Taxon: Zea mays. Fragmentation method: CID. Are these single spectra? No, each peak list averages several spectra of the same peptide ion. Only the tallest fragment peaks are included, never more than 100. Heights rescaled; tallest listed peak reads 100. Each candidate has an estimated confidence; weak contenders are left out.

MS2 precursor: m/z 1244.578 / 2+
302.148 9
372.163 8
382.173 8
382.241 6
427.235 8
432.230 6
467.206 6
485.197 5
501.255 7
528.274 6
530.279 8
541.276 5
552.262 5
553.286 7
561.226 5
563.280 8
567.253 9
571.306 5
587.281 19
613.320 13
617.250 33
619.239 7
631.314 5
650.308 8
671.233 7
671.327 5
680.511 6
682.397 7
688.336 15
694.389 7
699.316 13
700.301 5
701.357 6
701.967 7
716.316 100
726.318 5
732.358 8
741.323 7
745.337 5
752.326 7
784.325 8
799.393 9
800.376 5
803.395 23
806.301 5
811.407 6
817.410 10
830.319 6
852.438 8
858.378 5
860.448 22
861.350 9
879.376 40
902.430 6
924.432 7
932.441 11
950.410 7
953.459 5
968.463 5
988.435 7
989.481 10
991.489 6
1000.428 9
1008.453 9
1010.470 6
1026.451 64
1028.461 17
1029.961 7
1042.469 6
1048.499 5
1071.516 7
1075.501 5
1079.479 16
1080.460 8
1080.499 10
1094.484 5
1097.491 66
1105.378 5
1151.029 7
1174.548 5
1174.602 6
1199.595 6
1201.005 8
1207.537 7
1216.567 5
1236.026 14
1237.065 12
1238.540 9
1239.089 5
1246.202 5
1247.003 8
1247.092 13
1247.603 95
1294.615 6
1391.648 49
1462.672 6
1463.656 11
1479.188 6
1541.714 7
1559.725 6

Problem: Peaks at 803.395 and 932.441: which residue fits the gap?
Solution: Observed difference: 129.046. Matching residue: glutamate (E). Residue mass: 129.043.

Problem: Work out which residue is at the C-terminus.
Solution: It is histidine (H).

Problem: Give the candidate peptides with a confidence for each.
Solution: GMLEEGVYFAPSQFEAGFTSLAH
Assignment confidence: 0.99

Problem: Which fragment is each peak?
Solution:
- 427.24: y4
- 528.27: y5
- 732.36: y7
- 803.40: y8
- 932.44: y9
- 1079.48: y10
- 1207.54: y11
- 1294.62: y12
- 1391.65: y13
- 1462.67: y14
- 302.15: b3
- 617.25: b6
- 716.32: b7
- 879.38: b8
- 1026.45: b9
- 1097.49: b10
- 861.35: b8-H2O
- 1008.45: b9-H2O
- 1236.03: precursor-NH3²⁺
- 382.17: internal YFA
- 1080.50: y10 13C

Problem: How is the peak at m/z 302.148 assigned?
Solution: m/z 302.148 is assigned as b3, that is, the first 3 residues (GML), charge 1+.

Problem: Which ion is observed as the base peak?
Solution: The identity of the m/z 716.316 peak is b7: the first 7 residues (GMLEEGV), charge 1+.